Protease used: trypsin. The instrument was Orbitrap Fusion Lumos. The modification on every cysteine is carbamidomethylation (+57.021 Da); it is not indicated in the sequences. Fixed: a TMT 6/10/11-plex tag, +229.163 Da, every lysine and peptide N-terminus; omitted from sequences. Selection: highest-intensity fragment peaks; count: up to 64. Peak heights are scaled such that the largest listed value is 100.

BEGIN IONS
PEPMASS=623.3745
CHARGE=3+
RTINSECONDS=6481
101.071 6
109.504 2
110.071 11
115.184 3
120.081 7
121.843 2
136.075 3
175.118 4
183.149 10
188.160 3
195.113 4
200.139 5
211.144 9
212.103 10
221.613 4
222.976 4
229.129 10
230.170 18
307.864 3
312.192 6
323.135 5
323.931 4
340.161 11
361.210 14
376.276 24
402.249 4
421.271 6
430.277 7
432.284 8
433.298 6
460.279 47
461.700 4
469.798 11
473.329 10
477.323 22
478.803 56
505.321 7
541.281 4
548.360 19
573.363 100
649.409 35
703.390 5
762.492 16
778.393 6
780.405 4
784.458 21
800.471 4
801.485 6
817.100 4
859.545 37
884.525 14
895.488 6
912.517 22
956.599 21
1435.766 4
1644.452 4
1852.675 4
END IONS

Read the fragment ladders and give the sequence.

The neutral mass is 1867.102 Da for the 3+ precursor at m/z 623.3745.

We read the y series from the C-terminus, starting from water plus a proton (19.018):
y1 376.276: +357.258 = K(+229.16)
y2 477.323: +101.047 = T
y3 548.360: +71.037 = A
y4 649.409: +101.049 = T
y5 762.492: +113.083 = L/I
y6 859.545: +97.053 = P
y7 956.599: +97.054 = P
Intact peptide (MH+) less the final y ion: 911.51 = a gap (residues unknown)

b ladder, read from the N-terminal end, beginning with a proton (1.007):
b1 361.210: +360.203 = M with the terminal +229.16
b2 460.279: +99.069 = V
b3 573.363: +113.084 = L/I
b5 784.458: +211.095 = a gap that could be N + P
b6 912.517: +128.059 = Q

Partial sequence: MVL[211.095 Da]QPPLTATK. L = Leu or Ile.

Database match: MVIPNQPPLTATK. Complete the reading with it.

211.095 = PN (calculated 211.096)
Whole peptide: calculated 1867.101 Da, measured 1867.102.

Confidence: confident, 99%
Interpreted peaks: {"101.071": "Imm-Q", "183.149": "int. IP-CO", "195.113": "int. PP", "211.144": "int. IP", "212.103": "int. PN", "230.170": "cleaved tag", "312.192": "int. PLT", "340.161": "int. PNQ", "361.210": "b1", "376.276": "y1", "421.271": "y6-H2O^2", "430.277": "y6^2", "432.284": "a2", "460.279": "b2", "469.798": "y7-H2O^2", "477.323": "y2", "478.803": "y7^2", "548.360": "y3", "573.363": "b3", "649.409": "y4", "762.492": "y5", "784.458": "b5", "859.545": "y6", "884.525": "a6", "895.488": "b6-NH3", "912.517": "b6", "956.599": "y7"}